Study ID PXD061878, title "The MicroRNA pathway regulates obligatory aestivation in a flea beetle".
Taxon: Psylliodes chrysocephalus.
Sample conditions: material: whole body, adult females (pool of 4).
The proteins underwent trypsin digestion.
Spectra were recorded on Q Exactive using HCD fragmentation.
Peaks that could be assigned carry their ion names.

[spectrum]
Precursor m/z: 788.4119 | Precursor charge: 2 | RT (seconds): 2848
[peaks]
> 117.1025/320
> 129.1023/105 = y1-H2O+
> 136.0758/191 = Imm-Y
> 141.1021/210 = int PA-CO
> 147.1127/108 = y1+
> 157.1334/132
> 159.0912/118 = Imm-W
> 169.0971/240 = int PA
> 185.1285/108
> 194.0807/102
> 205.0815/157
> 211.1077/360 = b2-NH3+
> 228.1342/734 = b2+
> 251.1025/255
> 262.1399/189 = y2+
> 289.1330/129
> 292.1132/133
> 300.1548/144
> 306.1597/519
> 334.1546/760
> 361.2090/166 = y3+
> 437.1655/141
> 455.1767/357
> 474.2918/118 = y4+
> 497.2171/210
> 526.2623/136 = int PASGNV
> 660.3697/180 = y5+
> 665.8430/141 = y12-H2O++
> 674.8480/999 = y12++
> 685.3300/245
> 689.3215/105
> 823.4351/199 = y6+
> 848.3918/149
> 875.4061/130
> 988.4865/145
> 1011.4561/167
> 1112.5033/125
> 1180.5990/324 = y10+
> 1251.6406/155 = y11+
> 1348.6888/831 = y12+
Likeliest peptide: VQPASGNVYWIVDK
Certainty: very high, 99%
Lower-ranked matches: none found
PTMs: none
Molecular formula: C73H110N18O21
Matched intensity: 55%
Bonds covered: 9 of 13
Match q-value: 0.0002
Taxon: Psylliodes chrysocephalus
Measured neutral mass: 1574.809 Da
Order not shown by the fragments: V1-Q2, S5-V8